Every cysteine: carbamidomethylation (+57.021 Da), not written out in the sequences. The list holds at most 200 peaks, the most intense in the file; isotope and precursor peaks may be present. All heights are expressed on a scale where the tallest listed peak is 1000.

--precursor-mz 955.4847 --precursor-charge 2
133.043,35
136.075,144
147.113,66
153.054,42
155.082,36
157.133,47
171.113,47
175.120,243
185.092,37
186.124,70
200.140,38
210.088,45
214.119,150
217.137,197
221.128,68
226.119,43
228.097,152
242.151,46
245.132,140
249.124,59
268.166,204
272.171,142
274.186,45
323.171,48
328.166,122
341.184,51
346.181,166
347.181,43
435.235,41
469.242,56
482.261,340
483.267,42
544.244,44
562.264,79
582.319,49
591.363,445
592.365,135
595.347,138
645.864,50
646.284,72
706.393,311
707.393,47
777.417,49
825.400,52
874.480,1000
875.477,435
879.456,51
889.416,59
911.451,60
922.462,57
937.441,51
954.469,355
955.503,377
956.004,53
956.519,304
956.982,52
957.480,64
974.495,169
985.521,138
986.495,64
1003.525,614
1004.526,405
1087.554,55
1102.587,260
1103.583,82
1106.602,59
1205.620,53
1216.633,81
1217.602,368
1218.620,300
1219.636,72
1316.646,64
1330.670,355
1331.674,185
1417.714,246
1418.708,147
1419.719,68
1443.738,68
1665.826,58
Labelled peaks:
175.12 y1+
186.12 internal NV-CO
214.12 internal NV
217.14 a2+
221.13 internal TF-CO
245.13 b2+
249.12 internal TF
274.19 y2+
328.17 b3-H2O+
346.18 b3+
347.18 b3+ 13C
562.26 b5-H2O+
591.36 y5+
592.37 y5+ 13C
706.39 y6+
707.39 y6+ 13C
777.42 y7+
874.48 y8+
875.48 y8+ 13C
889.42 b8-H2O+
985.52 y9-H2O+
986.50 y9-NH3+
1003.53 y9+
1004.53 y9+ 13C
1102.59 y10+
1103.58 y10+ 13C
1216.63 y11+
1330.67 y12+
1331.67 y12+ 13C
1417.71 y13+
1418.71 y13+ 13C
1419.72 y13+ 13C2
1665.83 y15+
Candidates: {"MLTFSNNVEPAN[Deamidated]GFLVR": "very high, 99%"}
Molecular formula: C85H132N22O26S
Precursor error: +7.6 ppm
Explained intensity: 58%
Backbone bonds with an ion: 13 of 16
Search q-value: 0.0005
Order taken from the database: M1-L2, G13-L15

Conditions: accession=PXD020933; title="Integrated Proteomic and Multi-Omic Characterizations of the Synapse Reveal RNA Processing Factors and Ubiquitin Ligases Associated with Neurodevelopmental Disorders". The study covers Homo sapiens and Mus musculus. Sample details: strain: hiPSC-derived induced neurons; material: induced neurons; time: 3 weeks; extract: postsynaptic density fraction. The peptides come from proteins digested with trypsin. Run on Q Exactive, fragmented with HCD.